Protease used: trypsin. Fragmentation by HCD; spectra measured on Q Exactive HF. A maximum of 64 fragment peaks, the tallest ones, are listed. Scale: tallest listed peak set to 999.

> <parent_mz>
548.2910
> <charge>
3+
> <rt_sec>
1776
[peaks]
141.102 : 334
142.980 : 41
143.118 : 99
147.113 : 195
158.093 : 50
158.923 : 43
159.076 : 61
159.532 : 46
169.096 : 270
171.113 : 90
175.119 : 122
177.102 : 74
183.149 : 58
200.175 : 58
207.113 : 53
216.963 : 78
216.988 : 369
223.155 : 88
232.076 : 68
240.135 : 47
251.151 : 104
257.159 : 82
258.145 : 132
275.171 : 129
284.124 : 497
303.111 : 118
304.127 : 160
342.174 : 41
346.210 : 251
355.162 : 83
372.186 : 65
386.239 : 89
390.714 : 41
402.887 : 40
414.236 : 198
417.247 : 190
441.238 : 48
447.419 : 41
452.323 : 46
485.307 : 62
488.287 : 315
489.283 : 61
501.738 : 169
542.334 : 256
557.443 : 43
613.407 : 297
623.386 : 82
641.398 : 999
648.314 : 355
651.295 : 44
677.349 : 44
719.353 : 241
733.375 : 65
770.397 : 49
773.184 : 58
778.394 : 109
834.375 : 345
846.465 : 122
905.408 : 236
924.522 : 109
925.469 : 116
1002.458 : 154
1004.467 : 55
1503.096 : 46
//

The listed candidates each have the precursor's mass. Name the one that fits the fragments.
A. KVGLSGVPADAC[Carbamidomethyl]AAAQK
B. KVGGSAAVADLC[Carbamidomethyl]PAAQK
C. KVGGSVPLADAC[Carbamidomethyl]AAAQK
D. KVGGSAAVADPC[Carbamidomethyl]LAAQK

Best fit: A
Matched b and y fragment ions: 15 for A, 4 for B, 10 for C and 4 for D.

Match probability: 99%
Annotated peaks: 147.11 [y1], 275.17 [y2], 346.21 [y3], 417.25 [y4], 488.29 [y5], 648.31 [y6], 719.35 [y7], 834.38 [y8], 905.41 [y9], 1002.46 [y10], 501.74 [y10^2], 485.31 [b5], 542.33 [b6], 641.40 [b7], 924.52 [b10], 257.16 [y2-18], 258.15 [y2-17], 623.39 [b7-18], 489.28 [b11-18^2], 200.18 [a2], 613.41 [a7], 141.10 [int. PA-28], 143.12 [int. GL-28], 169.10 [int. PA], 171.11 [int. GL], 232.08 [int. AC[Carbamidomethyl]], 284.12 [int. PAD], 303.11 [int. AC[Carbamidomethyl]A], 355.16 [int. PADA]